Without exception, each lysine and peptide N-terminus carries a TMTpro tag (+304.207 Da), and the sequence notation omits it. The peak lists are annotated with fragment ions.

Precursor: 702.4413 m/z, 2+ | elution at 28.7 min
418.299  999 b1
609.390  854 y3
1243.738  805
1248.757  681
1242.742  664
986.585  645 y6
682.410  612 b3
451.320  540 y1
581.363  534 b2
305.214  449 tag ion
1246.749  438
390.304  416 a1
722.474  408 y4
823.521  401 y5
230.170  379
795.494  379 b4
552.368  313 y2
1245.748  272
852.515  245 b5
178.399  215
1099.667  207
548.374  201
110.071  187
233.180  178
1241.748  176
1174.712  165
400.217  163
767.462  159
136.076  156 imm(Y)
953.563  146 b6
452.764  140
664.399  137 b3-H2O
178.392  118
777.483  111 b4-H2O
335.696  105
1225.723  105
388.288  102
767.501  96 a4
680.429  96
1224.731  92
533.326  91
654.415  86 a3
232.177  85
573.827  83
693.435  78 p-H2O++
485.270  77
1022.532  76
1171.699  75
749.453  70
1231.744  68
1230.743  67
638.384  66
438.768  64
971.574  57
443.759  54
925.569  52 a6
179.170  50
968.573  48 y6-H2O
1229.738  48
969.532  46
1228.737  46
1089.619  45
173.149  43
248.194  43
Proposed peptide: LYTLGTK
Reliability: 99%
PTMs: only the fixed ones
Molecular formula: C53[13C]14H112N10[15N]4O17
Calculated mass: 1402.8681 Da
Explained intensity: 53%
Protein: Ribosome-associated complex subunit SSZ1 (SSZ1, P38788)
Location: 491-497
Species: Saccharomyces cerevisiae
Measured neutral mass: 1402.868 Da

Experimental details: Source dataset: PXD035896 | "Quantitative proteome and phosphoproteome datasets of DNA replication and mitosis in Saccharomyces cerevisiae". The biological source of the sample is Saccharomyces cerevisiae. The sample: strain: W303; material: cells; genotype: wild type; medium: YEPD (yeast extract, peptone, glucose); method: TMT isobaric labelling. Enzymatic digestion was performed using trypsin. The fragments were produced by HCD.